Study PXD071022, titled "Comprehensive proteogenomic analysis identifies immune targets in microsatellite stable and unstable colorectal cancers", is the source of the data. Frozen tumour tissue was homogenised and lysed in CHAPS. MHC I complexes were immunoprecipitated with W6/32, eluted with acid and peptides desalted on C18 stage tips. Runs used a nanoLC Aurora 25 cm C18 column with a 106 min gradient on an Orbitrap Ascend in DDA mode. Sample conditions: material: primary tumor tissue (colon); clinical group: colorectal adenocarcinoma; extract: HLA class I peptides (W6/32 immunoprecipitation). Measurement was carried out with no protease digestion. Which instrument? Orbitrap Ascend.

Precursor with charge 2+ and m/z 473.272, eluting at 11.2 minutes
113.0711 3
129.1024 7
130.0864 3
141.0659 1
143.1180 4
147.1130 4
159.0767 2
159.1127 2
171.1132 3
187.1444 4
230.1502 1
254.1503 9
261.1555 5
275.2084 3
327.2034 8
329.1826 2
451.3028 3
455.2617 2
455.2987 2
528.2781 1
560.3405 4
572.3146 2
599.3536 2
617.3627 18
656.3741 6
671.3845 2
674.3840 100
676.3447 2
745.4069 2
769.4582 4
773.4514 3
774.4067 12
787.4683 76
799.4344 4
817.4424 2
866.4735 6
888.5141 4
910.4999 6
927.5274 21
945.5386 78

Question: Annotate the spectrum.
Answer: 147.1130 y1 +K; 275.2084 y2 +K; 560.3405 y5 +SPT; 617.3627 y6 +G; 674.3840 y7 +G; 787.4683 y8 +L; 888.5141 y9 +T; 159.0767 b2 +GT; 329.1826 b4 +LG; 799.4344 b9; 129.1024 y1-H2O; 130.0864 y1-NH3; 455.2987 y4-H2O; 599.3536 y6-H2O; 656.3741 y7-H2O; 769.4582 y8-H2O; 141.0659 b2-H2O; 254.1503 b3-H2O; 945.5386 precursor; 143.1180 internal LG-CO; 171.1132 internal LG; 230.1502 internal TK; 327.2034 internal PTK

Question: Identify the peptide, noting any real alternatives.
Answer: GTLGGSPTKK, very strong

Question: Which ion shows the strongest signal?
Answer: m/z 674.3840 corresponds to y7, i.e. the last 7 residues (GGSPTKK), charge 1+.

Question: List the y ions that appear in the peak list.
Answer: y1, y2, y5, y6, y7, y8 and y9.

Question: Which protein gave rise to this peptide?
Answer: Centrosomal protein of 164 kDa (CEP164, Q9UPV0), residues 1208 to 1217.

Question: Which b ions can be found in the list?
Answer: b2, b4 and b9.